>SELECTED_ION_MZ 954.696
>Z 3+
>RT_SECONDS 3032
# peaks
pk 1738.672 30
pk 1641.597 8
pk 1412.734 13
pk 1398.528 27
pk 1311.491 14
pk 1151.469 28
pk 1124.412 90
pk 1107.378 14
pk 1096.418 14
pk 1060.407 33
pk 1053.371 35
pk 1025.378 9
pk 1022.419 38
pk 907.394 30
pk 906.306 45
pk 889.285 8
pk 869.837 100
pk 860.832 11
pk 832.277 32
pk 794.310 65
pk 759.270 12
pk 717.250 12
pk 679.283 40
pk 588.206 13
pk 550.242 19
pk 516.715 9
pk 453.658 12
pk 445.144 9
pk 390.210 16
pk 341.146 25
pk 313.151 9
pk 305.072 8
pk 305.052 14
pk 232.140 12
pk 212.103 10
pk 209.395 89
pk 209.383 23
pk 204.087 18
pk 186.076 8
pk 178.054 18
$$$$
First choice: DGYHDNGM[+15.9949]FAPGGESC[+57.0215]EDIDEC[+57.0215]GTGR - 99%
Modified residues: oxidation on M8, carbamidomethylation on C16 and carbamidomethylation on C22 | Molecular formula: C113H164N34O48S3 | Monoisotopic mass: 2861.0599 Da | Share of listed intensity explained: 74% | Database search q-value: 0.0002 | Protein: Protein kinase C-binding protein NELL2 (Nell2, Q61220) | Measured neutral mass: 2861.066 Da
Fragment assignments: 212.103 -> int(PGG), 232.140 -> y2, 341.146 -> int(PGGE), 390.210 -> y4, 445.144 -> b8-NH3²⁺, 453.658 -> b8²⁺, 550.242 -> y5, 588.206 -> b5, 679.283 -> y6, 759.270 -> b7, 794.310 -> y7, 860.832 -> y16-H2O²⁺, 869.837 -> y16²⁺, 889.285 -> b8-NH3, 906.306 -> b8, 907.394 -> y8, 1022.419 -> y9, 1025.378 -> a9, 1053.371 -> b9, 1060.407 -> b10-CH4SO, 1096.418 -> a10, 1107.378 -> b10-NH3, 1124.412 -> b10, 1151.469 -> y10, 1311.491 -> y11, 1398.528 -> y12, 1738.672 -> y16

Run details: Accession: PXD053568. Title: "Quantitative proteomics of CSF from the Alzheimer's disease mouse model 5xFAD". Material from Mus musculus was analysed. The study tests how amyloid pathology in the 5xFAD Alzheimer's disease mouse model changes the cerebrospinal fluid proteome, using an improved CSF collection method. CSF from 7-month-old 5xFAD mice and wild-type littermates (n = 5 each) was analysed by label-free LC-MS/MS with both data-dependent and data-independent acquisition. Proteins were proteolysed with trypsin. Fragmentation by HCD; spectra measured on Q Exactive HF.